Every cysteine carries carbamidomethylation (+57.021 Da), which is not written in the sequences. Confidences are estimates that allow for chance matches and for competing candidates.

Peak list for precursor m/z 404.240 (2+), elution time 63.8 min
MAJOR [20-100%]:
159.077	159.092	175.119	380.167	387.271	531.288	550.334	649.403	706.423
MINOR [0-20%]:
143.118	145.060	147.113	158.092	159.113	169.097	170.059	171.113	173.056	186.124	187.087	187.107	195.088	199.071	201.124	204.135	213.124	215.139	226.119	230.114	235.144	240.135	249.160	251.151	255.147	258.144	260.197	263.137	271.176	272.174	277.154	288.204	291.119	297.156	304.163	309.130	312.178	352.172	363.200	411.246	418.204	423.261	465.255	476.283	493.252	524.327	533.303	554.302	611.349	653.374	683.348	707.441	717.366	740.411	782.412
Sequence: TGVYVLR (confidence 99%)
Theoretical neutral mass: 806.4650 Da
Intensity explained: 44%
Backbone bonds with an ion: 6 of 6
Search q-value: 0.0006
Observed mass: 806.465 Da
Peak identities: 158.092 y1-NH3, 159.077 b2, 175.119 y1, 235.144 internal VY-CO, 240.135 b3-H2O, 258.144 b3, 263.137 internal VY, 271.176 y2-NH3, 288.204 y2, 387.271 y3, 533.303 y4-NH3, 550.334 y4, 649.403 y5, 706.423 y6
Apparently also in the isolation window: HGNALWLNER (3+, m/z 403.88): 195.088 b2, 304.163 y2, 309.130 b3, 380.167 b4, 418.204 y3, 493.252 b5, 531.288 y4, 717.366 y5

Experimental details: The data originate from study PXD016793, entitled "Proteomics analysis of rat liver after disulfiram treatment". Sample origin: Rattus norvegicus. Experimental condition: strain: Sprague-Dawley; material: liver; treatment: none (standard diet alone); dose: 0 mg/kg body weight; medium: standard diet; time: 12 weeks. Cleavage enzyme: trypsin. Recorded with HCD fragmentation (instrument: Q Exactive).